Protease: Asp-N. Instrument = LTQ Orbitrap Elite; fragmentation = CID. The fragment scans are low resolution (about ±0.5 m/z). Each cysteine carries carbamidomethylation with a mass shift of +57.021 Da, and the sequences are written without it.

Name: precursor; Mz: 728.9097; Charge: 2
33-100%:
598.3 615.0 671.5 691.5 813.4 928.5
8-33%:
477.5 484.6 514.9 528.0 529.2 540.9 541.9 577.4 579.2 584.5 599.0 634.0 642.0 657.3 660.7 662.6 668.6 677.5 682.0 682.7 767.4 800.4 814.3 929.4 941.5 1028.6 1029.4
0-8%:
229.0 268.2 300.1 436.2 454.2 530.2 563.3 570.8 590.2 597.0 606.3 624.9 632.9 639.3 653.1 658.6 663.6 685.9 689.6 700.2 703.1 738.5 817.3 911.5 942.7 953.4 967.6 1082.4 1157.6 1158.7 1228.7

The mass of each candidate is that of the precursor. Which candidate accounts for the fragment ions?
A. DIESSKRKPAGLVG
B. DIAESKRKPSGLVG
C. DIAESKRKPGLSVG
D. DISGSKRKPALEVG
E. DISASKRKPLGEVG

It is C, DIAESKRKPGLSVG.

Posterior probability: 99%
Labelled peaks:
mz,ion
229.0,b2
300.1,b3
514.9,y10++
529.2,y6
530.2,y6 isotope
579.2,y11++
598.3,b11++
615.0,y12++
639.3,y7-H2O
642.0,b12++
657.3,y7
671.5,y13++
691.5,b13++
800.4,b7
813.4,y8
814.3,y8 isotope
911.5,b8-NH3
928.5,b8
929.4,b8 isotope
941.5,y9
942.7,y9 isotope
1028.6,y10
1029.4,y10 isotope
1082.4,b10
1157.6,y11
1228.7,y12